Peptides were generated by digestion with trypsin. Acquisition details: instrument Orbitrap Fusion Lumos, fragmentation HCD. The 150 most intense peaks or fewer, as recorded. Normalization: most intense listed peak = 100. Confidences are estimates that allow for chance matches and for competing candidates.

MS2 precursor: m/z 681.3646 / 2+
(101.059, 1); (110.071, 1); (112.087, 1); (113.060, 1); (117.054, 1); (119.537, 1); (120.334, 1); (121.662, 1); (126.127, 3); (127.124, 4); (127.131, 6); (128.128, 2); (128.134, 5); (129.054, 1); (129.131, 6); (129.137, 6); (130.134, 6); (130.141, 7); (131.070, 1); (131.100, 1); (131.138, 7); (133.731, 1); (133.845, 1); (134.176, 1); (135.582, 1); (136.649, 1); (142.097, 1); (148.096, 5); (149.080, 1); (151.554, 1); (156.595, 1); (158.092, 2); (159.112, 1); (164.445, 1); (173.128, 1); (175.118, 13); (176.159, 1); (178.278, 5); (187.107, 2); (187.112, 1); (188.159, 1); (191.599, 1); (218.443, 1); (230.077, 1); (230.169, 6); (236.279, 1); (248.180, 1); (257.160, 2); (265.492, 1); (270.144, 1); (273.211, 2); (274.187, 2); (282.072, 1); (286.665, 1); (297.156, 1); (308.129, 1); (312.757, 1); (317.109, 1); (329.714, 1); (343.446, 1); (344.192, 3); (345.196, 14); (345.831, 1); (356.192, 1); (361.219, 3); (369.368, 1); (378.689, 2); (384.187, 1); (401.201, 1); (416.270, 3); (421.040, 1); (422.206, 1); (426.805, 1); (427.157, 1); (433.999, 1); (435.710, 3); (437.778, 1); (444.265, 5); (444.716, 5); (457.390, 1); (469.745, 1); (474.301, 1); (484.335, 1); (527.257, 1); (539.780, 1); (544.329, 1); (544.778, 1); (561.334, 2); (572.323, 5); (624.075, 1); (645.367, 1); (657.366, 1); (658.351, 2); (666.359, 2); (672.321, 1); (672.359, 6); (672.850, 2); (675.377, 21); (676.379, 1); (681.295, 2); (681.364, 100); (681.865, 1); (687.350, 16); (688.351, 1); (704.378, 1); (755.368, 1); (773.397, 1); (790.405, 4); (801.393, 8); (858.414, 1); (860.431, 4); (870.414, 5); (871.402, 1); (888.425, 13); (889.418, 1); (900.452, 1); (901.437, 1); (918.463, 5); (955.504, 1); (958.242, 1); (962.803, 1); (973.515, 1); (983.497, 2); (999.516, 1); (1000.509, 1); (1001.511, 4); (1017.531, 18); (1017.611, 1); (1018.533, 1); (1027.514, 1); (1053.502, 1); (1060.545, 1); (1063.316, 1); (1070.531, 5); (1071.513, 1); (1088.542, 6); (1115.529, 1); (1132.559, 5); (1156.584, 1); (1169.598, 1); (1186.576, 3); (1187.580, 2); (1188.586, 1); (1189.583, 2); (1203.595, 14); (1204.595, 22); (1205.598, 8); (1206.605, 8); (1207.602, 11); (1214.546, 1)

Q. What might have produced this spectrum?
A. [TMT6plex]-DVQDNSISVR
Confidence: 99%

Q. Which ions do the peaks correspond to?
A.
175.12	y1
274.19	y2
361.22	y3
474.30	y4
561.33	y5
675.38	y6
790.41	y7
918.46	y8
1017.53	y9
345.20	b1
444.27	b2
572.32	b3
687.35	b4
801.39	b5
888.43	b6
1001.51	b7
1088.54	b8
158.09	y1-NH3
257.16	y2-NH3
344.19	y3-NH3
657.37	y6-H2O
658.35	y6-NH3
900.45	y8-H2O
901.44	y8-NH3
999.52	y9-H2O
1000.51	y9-NH3
870.41	b6-H2O
871.40	b6-NH3
983.50	b7-H2O
1070.53	b8-H2O
1071.51	b8-NH3
1169.60	b9-H2O
416.27	a2
544.33	a3
773.40	a5
860.43	a6
973.52	a7
1060.55	a8
672.36	parent-H2O++
672.85	parent-NH3++
681.36	parent++
159.11	int SV-CO
187.11	int SV
230.08	int DN
317.11	int DNS
112.09	imm. R-NH3
230.17	cleaved tag
126.13	tag reporter
127.12	tag reporter
127.13	tag reporter
128.13	tag reporter
128.13	tag reporter
129.13	tag reporter
129.14	tag reporter
130.13	tag reporter
130.14	tag reporter
131.14	tag reporter
676.38	y6 isotope
681.87	parent++ isotope
688.35	b4 isotope
1018.53	y9 isotope

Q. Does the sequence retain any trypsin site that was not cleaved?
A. Missed cleavages: none.

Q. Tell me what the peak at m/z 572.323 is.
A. The ion b3 gives the peak at m/z 572.323; it corresponds to the first 3 residues (DVQ), charge 1+.